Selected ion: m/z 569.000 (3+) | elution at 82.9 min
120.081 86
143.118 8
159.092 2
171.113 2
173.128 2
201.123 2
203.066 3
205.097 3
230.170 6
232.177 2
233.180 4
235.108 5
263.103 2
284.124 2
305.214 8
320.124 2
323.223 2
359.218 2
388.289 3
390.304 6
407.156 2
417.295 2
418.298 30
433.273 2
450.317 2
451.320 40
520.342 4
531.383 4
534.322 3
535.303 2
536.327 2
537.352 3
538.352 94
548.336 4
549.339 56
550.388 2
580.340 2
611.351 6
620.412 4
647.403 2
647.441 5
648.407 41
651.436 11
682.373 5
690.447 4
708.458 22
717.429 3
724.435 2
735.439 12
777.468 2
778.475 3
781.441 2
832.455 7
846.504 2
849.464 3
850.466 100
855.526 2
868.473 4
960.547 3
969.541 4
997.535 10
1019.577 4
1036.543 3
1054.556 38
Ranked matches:
- [TMTpro]-IMVSDFGLSK[TMTpro] [secure]
Formula: C65[13C]14H131N13[15N]4O21S; Calculated mass: 1703.9777 Da; Bond coverage: 9 of 9; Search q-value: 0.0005; Source protein: Calcium/calmodulin-dependent protein kinase type 1B (Pnck, O70150); Species: Rattus norvegicus
Peaks accounted for:
120.081 86 Imm-F
143.118 8 int(GL-CO)
159.092 2 ?
171.113 2 int(GL)
173.128 2 int(LS-CO)
201.123 2 int(LS)
203.066 3 int(SD)
205.097 3 int(FG)
230.170 6 ?
232.177 2 ?
233.180 4 ?
235.108 5 int(DF-CO)
263.103 2 int(DF)
284.124 2 ?
305.214 8 tag ion
320.124 2 int(DFG)
323.223 2 ?
359.218 2 ?
388.289 3 ?
390.304 6 a1
407.156 2 int(SDFG)
417.295 2 ?
418.298 30 b1
433.273 2 ?
450.317 2 ?
451.320 40 y1
520.342 4 y2-H2O
531.383 4 ?
534.322 3 ?
535.303 2 ?
536.327 2 ?
537.352 3 ?
538.352 94 y2
548.336 4 ?
549.339 56 b2
550.388 2 ?
580.340 2 ?
611.351 6 ?
620.412 4 a3
647.403 2 ?
647.441 5 ?
648.407 41 b3
651.436 11 y3
682.373 5 ?
690.447 4 y4-H2O
708.458 22 y4
717.429 3 b4-H2O
724.435 2 ?
735.439 12 b4
777.468 2 ?
778.475 3 ?
781.441 2 ?
832.455 7 b5-H2O
846.504 2 ?
849.464 3 ?
850.466 100 b5
855.526 2 y5
868.473 4 ?
960.547 3 ?
969.541 4 a6
997.535 10 b6
1019.577 4 ?
1036.543 3 b7-H2O
1054.556 38 b7

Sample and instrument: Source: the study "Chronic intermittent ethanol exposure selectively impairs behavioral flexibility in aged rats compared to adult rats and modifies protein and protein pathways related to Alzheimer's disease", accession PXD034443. Taxonomy: Rattus norvegicus. Experimental condition: material: hippocampus; time: aged (70 weeks old at start); tmt mix: ethanol gavage and water gavage rats; fraction: 16. Enzyme: trypsin. The instrument used was Q Exactive HF.